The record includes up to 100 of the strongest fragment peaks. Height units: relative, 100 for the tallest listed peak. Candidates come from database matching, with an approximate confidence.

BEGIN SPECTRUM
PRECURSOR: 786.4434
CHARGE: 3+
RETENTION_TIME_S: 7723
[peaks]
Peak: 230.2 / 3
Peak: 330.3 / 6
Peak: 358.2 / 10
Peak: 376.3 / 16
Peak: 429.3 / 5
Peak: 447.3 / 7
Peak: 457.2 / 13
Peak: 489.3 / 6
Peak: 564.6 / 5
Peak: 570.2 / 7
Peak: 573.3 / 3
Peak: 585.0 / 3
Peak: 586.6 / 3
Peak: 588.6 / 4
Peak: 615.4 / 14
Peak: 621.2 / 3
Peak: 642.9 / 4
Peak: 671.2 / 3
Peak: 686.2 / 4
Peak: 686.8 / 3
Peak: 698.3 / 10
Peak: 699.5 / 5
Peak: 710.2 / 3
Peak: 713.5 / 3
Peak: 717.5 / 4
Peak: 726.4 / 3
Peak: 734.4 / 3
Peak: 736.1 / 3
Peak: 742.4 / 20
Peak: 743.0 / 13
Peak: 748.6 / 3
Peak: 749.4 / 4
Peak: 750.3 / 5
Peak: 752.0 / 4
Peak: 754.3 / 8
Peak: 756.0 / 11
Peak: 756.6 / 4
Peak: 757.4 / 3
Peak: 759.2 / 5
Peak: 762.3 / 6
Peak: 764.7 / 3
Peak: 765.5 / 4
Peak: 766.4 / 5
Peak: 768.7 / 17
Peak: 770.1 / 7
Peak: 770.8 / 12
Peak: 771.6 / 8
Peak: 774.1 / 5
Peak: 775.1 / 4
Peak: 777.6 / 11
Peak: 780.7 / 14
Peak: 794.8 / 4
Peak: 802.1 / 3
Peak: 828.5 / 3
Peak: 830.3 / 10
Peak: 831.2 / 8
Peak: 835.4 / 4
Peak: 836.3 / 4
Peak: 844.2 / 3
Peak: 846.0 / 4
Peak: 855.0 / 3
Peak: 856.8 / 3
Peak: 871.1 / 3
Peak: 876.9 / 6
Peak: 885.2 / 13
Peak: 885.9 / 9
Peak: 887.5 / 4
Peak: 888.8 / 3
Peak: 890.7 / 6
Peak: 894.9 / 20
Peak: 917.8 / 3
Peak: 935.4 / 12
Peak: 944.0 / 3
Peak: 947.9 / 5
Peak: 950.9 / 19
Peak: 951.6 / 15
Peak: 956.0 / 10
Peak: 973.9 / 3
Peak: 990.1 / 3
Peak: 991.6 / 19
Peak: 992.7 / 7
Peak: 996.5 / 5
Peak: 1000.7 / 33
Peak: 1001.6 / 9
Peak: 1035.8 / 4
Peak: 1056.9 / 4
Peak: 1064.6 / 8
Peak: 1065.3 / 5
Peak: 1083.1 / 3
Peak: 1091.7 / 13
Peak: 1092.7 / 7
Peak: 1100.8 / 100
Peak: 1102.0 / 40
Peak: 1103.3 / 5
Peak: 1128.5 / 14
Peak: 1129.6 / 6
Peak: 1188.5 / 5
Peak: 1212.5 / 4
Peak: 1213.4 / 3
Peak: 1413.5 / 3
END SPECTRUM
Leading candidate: [TMT6plex]-QVLQAGC[Carbamidomethyl]SRPWQEVLK[TMT6plex]
Chance of being right: 99%
Not ruled out: none close
PTMs: a TMT 6/10/11-plex tag on the N-terminus, carbamidomethylation on C7 and a TMT 6/10/11-plex tag on K16
Formula: C99[13C]8H175N27[15N]2O28S
Calculated monoisotopic mass: 2356.3091 Da
Bonds covered: 10 of 15
Fragment assignments: 376.3 [y(1)]; 489.3 [y(2)]; 717.5 [y(4)]; 1128.5 [y(7)]; 642.9 [y(8)++]; 766.4 [y(10)++]; 830.3 [y(12)++]; 894.9 [y(13)++]; 950.9 [y(14)++]; 1000.7 [y(15)++]; 358.2 [b(1)]; 457.2 [b(2)]; 570.2 [b(3)]; 698.3 [b(4)]; 615.4 [b(9)++]; 935.4 [b(14)++]; 991.6 [b(15)++ or y(15)-H2O++]; 780.7 [parent-H2O+++]; 1129.6 [y(7) 13C]

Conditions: Species in the dataset: Homo sapiens and Mus musculus. The sample: material: hippocampus; tmt channels: Ubqln2 knockout and wild type littermates mixed; method: TMT10-plex SPS-MS3, Orbitrap Fusion; fraction: 3. Digested with trypsin. Precursor fragmentation: CID. The fragment scans are low resolution (about ±0.5 m/z).